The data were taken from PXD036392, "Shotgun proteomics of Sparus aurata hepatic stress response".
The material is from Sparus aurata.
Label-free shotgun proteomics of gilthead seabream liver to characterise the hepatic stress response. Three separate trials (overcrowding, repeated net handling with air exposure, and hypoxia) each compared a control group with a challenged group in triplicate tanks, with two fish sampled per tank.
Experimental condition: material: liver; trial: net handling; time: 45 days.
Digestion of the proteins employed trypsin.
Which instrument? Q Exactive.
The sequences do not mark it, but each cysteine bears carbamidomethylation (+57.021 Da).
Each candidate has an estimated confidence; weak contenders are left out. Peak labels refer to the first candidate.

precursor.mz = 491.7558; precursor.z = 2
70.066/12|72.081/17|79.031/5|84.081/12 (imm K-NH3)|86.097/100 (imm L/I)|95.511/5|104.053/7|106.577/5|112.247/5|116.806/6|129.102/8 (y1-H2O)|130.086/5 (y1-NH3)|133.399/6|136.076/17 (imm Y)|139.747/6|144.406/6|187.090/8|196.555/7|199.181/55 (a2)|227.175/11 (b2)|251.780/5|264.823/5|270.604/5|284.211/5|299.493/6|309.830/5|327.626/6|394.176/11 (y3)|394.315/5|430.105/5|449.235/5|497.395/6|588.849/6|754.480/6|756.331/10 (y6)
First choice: LLAYQCSK (85%)
Mods: only the fixed ones | Formula: C43H71N11O13S | Precursor error: +1.7 ppm | Intensity explained: 58% | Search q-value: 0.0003 | Organism: Sparus aurata | Neutral mass: 981.497 Da